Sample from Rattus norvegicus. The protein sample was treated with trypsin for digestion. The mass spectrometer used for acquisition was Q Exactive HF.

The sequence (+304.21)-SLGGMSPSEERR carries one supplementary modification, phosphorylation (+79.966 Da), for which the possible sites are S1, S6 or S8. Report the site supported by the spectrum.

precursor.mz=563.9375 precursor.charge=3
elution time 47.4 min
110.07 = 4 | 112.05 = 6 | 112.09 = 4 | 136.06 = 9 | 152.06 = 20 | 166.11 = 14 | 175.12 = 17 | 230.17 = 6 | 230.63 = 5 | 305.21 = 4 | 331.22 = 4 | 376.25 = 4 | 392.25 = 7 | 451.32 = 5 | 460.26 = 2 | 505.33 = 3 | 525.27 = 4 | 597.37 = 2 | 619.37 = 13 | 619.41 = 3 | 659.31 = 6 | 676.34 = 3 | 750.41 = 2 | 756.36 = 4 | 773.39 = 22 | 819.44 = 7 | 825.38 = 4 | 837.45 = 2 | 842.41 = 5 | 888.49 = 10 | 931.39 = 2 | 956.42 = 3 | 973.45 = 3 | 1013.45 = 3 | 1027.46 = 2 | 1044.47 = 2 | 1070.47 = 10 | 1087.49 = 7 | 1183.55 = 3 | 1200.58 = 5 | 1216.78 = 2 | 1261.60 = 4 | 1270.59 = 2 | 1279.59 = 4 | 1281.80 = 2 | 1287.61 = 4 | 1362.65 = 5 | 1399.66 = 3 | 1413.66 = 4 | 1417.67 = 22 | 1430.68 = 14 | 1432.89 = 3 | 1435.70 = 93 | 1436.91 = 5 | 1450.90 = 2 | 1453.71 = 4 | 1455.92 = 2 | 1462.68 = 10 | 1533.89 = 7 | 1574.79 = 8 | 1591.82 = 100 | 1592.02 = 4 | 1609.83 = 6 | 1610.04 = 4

The residue carrying it is S6: (+304.21)-SLGGMS(+79.97)PSEERR. Ion(s) y5 at 676.34 and y6 at 773.39: match for S6, no match for S8. The ion evidence from b1 at 392.25, b2 at 505.33 and b4 at 619.37 matches a modified S6 and not a modification on S1.

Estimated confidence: 99%
Ions assigned:
112.09: R-NH3 immonium
166.11: y2²⁺
175.12: y1
230.63: y3²⁺
305.21: tag ion
331.22: y2
392.25: b1
460.26: y3
505.33: b2
619.37: b4
659.31: y5-NH3
676.34: y5
750.41: b5
756.36: y6-NH3
773.39: y6
819.44: b6-H3PO4
842.41: y7-H3PO4
973.45: y8-H3PO4
1087.49: y10-H3PO4
1200.58: y11-H3PO4
1261.60: b10-H3PO4